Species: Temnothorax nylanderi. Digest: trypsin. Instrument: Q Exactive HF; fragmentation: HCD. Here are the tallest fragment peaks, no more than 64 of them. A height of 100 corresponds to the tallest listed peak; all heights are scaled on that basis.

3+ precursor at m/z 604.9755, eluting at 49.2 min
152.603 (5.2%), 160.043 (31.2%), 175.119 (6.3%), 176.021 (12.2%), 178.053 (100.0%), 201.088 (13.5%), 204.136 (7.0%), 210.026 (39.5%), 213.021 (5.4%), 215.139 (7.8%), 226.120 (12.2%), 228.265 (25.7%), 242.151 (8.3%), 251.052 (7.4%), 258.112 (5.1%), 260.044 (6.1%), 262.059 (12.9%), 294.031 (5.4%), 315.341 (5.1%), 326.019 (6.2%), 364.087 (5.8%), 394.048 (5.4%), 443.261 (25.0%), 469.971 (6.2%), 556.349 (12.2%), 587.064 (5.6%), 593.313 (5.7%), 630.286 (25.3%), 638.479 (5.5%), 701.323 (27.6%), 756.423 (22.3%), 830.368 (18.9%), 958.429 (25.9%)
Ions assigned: 443.261 y_4, 556.349 y_5, 756.423 y_7, 630.286 b_5, 701.323 b_6, 830.368 b_7, 958.429 b_8
Call: (+57.02)-RDTAEAEQVAELPQAK, probability 20%; RDTAE(+57.02)AEQVAELPQAK, probability 5%; RD(+57.02)TAEAEQVAELPQAK, probability 5%; something unlisted, probability 70%